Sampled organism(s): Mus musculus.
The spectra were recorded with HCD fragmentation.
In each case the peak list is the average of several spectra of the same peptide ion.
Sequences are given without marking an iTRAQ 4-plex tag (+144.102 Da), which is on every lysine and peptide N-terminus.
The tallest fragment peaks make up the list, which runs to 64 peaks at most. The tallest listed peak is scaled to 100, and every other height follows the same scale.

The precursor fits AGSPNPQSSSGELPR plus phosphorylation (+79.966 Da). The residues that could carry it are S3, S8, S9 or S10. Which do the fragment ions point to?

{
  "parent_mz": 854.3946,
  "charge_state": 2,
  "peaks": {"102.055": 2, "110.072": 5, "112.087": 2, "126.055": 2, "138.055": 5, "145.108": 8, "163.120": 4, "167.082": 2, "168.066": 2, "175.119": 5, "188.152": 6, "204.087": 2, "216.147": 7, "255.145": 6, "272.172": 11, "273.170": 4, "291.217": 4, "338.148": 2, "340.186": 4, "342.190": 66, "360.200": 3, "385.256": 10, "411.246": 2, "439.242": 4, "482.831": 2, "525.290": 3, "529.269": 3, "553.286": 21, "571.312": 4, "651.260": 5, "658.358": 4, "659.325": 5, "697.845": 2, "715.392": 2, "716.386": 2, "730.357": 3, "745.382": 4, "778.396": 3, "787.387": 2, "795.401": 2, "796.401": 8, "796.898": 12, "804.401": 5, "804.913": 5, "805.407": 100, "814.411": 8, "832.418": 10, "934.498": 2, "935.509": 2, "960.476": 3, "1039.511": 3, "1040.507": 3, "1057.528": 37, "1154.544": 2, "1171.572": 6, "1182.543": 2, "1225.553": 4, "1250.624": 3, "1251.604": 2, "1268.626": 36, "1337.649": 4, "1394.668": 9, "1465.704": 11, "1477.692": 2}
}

A fit to y(8) at 832.418, y(10) at 1057.528 and y(12) at 1268.626 is obtained with S3 and not with S8. Ion evidence (y(8) at 832.418, y(10) at 1057.528 and y(12) at 1268.626) fits S3, not S9. Checked against y(8) at 832.418, y(10) at 1057.528 and y(12) at 1268.626: S3 fits, no fit for S10. The modification is placed on S3, which gives AGS(ph)PNPQSSSGELPR.

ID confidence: confident, 99%
Assignments: 102.06: imm E, 112.09: imm R-17, 145.11: tag ion, 175.12: y(1), 188.15: a(1), 216.15: b(1), 255.15: y(2)-17, 272.17: y(2), 273.17: b(2), 340.19: int. ELP, 342.19: b(3)-98, 385.26: y(3), 439.24: b(4)-98, 529.27: y(10)(2+), 553.29: b(5)-98, 651.26: b(5), 658.36: y(6), 697.85: y(14)-98(2+), 745.38: y(7), 778.40: b(7)-98, 805.41: prec-98(2+), 814.41: y(8)-18, 832.42: y(8), 960.48: y(9), 1040.51: y(10)-17, 1057.53: y(10), 1154.54: y(11)-17, 1171.57: y(11), 1225.55: b(12)-98, 1250.62: y(12)-18, 1251.60: y(12)-17, 1268.63: y(12), 1337.65: y(13)-98, 1394.67: y(14)-98